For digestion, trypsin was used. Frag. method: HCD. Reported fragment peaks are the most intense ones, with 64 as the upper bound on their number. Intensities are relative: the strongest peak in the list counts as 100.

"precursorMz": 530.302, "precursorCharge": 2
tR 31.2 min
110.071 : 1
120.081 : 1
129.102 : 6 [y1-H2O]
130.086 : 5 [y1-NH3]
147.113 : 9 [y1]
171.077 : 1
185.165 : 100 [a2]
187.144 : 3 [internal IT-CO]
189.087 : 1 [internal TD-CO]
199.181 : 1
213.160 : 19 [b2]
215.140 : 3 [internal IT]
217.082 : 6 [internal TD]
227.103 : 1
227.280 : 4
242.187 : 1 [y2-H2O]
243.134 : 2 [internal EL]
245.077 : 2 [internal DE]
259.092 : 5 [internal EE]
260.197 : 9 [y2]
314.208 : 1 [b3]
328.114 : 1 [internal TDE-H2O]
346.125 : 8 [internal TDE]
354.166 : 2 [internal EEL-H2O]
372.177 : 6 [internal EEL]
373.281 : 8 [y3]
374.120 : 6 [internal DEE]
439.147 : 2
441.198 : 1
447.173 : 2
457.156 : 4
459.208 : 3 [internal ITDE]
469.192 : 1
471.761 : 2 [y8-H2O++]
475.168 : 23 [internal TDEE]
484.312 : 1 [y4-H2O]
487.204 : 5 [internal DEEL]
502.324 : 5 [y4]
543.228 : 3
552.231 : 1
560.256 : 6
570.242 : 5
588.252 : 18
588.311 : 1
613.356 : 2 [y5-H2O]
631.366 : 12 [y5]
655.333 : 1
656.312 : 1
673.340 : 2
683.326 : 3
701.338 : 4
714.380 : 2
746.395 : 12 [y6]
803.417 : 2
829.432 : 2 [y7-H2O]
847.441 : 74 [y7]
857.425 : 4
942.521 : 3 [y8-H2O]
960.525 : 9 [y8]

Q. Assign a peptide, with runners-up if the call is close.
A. VITDEELLK [0.99]